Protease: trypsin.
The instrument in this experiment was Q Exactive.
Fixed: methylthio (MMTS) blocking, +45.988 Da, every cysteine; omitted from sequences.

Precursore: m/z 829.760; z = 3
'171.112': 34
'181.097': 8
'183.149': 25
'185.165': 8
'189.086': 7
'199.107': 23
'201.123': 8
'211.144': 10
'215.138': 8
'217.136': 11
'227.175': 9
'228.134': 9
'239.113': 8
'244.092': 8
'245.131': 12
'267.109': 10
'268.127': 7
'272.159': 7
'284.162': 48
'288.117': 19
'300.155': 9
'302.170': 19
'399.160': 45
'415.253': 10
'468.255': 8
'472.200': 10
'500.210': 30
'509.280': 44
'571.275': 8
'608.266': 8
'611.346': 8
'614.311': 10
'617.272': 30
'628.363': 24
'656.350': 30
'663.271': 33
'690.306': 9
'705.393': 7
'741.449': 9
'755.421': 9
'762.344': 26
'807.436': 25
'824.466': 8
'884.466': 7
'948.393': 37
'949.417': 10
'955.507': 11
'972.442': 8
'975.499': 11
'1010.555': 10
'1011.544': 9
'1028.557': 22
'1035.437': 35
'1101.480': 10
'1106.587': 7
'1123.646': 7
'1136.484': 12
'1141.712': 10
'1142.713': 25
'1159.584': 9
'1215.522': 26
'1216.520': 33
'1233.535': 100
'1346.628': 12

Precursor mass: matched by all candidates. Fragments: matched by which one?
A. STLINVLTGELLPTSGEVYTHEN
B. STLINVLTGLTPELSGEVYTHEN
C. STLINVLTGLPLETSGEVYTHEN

Option: A; peptide: STLINVLTGELLPTSGEVYTHEN.

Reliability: 99%
Fragment matches: 1233.535 (y11), 284.162 (b3-H2O), 399.160 (y3), 948.393 (y8), 1035.437 (y9), 171.112 (int(PT-CO)), 663.271 (y5), 1216.520 (y11-NH3), 500.210 (y4), 617.272 (y11 2+), 762.344 (y6), 1215.522 (y11-H2O), 183.149 (int(LP-CO)), 628.363 (b6), 199.107 (int(PT)), 1028.557 (b10), 302.170 (b3), 288.117 (int(TGE)), 1136.484 (y10), 1346.628 (y12), 472.200 (int(PTSGE)), 267.109 (int(HE)), 1010.555 (b10-H2O), 211.144 (int(LP)), 415.253 (b4), 741.449 (b7), 227.175 (int(LI)), 300.155 (int(GEL)), 1011.544 (b10-NH3), 228.134 (int(IN)), 215.138 (int(TL)), 181.097 (int(PT-H2O)), 611.346 (b6-NH3), 239.113 (int(TH)), 608.266 (y11-H2O 2+), 244.092 (y2-H2O), 189.086 (b2), 272.159 (int(LTG)), 1123.646 (b11-H2O)